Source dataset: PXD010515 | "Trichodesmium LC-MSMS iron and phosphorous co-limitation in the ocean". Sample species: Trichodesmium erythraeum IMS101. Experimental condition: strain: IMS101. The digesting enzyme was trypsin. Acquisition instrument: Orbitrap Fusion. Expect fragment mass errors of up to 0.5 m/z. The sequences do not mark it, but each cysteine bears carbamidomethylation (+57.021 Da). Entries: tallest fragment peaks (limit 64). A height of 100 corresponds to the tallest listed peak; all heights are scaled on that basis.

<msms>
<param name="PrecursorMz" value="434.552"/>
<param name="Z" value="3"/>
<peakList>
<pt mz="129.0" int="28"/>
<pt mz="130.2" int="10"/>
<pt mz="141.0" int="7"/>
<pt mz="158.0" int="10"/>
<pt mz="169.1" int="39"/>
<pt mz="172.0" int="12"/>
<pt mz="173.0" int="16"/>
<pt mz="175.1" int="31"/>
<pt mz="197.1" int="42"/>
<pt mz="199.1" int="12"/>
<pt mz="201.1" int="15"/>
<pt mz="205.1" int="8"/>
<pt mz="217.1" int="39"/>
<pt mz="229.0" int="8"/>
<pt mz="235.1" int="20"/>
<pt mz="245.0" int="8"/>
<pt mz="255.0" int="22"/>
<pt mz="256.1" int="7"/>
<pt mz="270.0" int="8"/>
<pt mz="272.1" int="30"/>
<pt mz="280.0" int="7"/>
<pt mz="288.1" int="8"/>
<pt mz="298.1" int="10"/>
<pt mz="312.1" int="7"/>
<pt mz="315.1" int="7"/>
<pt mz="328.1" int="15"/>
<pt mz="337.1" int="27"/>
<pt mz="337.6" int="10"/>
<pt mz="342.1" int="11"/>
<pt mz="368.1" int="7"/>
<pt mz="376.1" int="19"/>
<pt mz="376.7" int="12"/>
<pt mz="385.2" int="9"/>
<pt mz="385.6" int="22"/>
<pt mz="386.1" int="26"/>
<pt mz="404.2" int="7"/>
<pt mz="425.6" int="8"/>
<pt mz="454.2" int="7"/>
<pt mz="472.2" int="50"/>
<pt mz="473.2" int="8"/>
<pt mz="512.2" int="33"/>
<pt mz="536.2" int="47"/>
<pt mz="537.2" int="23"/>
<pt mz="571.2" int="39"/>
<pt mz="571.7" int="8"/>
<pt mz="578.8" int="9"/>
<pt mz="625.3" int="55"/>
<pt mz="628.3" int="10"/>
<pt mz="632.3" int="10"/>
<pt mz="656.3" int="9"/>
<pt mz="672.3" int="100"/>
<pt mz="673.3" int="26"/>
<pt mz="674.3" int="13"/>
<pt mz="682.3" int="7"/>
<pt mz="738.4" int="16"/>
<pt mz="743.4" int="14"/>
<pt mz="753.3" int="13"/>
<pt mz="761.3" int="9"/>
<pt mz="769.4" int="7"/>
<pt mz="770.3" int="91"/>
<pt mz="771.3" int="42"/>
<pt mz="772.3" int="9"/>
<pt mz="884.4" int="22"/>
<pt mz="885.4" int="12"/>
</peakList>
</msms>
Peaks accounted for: {"175.1": "y1 +R", "288.1": "y2 +L", "536.2": "y4 +TF", "673.3": "y5 +H", "337.1": "y5++", "770.3": "y6 +P", "385.6": "y6++", "884.4": "y7 +N", "129.0": "b2 +GA", "315.1": "b7++", "656.3": "y5-NH3", "753.3": "y6-NH3", "158.0": "a3 or y1-NH3", "674.3": "y5 M+1", "771.3": "y6 M+1", "885.4": "y7 M+1"}
Top hit: GAGTMNPHTFLR (0.99)
Elemental formula: C56H88N18O16S; Explained intensity: 32%; Cleavages seen: 7 of 11; Protein: Glycine--tRNA ligase alpha subunit (glyQ, Q10XW9); Residues: 30-41